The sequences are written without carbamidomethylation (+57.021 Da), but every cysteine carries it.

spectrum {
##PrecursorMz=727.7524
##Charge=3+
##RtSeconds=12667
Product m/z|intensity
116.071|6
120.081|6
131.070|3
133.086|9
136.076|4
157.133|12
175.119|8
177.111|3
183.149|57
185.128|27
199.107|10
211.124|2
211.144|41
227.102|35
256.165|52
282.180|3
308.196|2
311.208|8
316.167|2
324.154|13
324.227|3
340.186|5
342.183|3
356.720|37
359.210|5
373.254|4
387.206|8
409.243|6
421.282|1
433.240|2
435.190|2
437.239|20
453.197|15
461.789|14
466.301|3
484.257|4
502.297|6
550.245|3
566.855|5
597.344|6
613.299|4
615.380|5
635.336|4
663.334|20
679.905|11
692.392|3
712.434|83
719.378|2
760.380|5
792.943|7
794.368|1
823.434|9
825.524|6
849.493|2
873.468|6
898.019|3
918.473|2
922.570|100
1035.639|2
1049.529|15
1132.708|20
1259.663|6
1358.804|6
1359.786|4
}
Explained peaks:
175.119  y1 +R
373.254  y3 +VV
502.297  y4 +E
615.380  y5 +L
308.196  y5(2+)
712.434  y6 +P
356.720  y6(2+)
825.524  y7 +L
922.570  y8 +P
461.789  y8(2+)
1132.708  y10 +PL
566.855  y10(2+)
1358.804  y12 +PE
679.905  y12(2+)
792.943  y14(2+) +PE
849.493  y15(2+) +L
898.019  y16(2+) +P
185.128  b2 +AL
256.165  b3 +A
387.206  b4 +M
484.257  b5 +P
597.344  b6 +L
823.434  b8 +PE
1049.529  b10 +PE
1259.663  b12 +PL
157.133  a2
359.210  a4
183.149  int(PL-CO)
199.107  int(PE-CO)
211.144  int(PL)
227.102  int(PE)
316.167  int(LAM)
324.154  int(PEP)
324.227  int(LPL)
340.186  int(LPE)
342.183  int(MPL)
421.282  int(PLPL)
437.239  int(PLPE)
453.197  int(PEPE)
550.245  int(PEPEP)
663.334  int(PLPEPE)
Best candidate: ALAMPLPEPEPLPLPLEVVR - 99%
Monoisotopic mass: 2180.2279 Da
Mass error: +3.4 ppm
Source protein: RNA-binding protein 42 (RBM42, Q9BTD8)
Protein positions: 287-306
Species: Homo sapiens
Observed mass: 2180.235 Da

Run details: organism=Homo sapiens. Sample details: material: colorectal tissue, microdissected cells (FFPE); clinical group: normal mucosa. Fragmentation type: HCD.